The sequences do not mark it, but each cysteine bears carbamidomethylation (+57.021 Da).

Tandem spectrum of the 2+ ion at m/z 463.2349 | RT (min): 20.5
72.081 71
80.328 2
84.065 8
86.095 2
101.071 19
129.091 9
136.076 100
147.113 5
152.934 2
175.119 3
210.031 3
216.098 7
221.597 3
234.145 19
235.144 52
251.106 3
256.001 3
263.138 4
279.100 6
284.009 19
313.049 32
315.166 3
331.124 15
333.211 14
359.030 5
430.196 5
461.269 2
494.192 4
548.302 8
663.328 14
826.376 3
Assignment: VYDSQVSK 0.99
Modifications: none | Calculated monoisotopic mass: 924.4553 Da | Precursor error: -0.0 ppm | Explained intensity: 75% | Bonds covered: 6 of 7 | Neutral mass: 924.455 Da | Order taken from the database: V1-Y2
Peaks accounted for: 136.076 immonium Y; 72.081 immonium V; 235.144 a2; 234.145 y2; 101.071 immonium Q; 331.124 DSQ internal; 663.328 y6; 333.211 y3; 548.302 y5; 216.098 SQ internal; 147.113 y1; 263.138 b2; 315.166 SQV internal; 461.269 y4

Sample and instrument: Organisms in this study: Streptococcus pneumoniae TIGR4 and Streptococcus pneumoniae D39. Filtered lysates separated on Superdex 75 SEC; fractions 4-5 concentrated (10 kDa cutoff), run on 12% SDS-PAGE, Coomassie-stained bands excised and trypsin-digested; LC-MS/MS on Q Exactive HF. Proteolytic enzyme: trypsin. What were the spectra measured on? Q Exactive HF.